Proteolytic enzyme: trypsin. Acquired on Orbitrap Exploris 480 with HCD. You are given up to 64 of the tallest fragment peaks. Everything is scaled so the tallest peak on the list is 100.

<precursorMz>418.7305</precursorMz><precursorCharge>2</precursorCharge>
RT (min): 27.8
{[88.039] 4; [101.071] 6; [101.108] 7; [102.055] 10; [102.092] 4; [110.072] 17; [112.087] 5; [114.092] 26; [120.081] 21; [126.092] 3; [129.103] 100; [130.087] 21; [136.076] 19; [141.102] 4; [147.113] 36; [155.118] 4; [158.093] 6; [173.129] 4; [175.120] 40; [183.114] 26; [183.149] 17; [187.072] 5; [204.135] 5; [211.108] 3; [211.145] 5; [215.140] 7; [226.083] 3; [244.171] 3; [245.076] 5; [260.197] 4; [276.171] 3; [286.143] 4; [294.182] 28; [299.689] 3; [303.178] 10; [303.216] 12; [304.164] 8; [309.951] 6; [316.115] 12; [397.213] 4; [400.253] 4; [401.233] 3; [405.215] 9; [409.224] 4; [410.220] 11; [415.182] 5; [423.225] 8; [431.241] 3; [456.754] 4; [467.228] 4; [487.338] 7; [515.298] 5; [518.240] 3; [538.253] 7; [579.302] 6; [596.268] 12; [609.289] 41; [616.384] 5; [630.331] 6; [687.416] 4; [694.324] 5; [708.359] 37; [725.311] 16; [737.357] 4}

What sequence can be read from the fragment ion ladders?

The neutral mass is 835.446 Da for the 2+ precursor at m/z 418.7305.

y ladder (C-terminus first), start = water + proton (19.018):
y1 147.113: +128.095 = K
y2 294.182: +147.069 = F
y3 423.225: +129.043 = E
y4 538.253: +115.028 = D
y5 609.289: +71.036 = A
y6 708.359: +99.070 = V
What remains between the final y ion and the whole peptide (MH+)? 128.09 = K

With a calculated mass of 835.444 Da, KVADEFK is the matched peptide.

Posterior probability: 99%
What each peak is:
147.113 y1
294.182 y2
423.225 y3
538.253 y4
609.289 y5
708.359 y6
129.103 y1-18
130.087 y1-17
276.171 y2-18
405.215 y3-18
211.145 b2-17
397.213 b4-17
101.108 a1
410.220 precursor-17(2+)
286.143 VAD internal
316.115 ADE internal
415.182 VADE internal
88.039 immonium D
102.055 immonium E
120.081 immonium F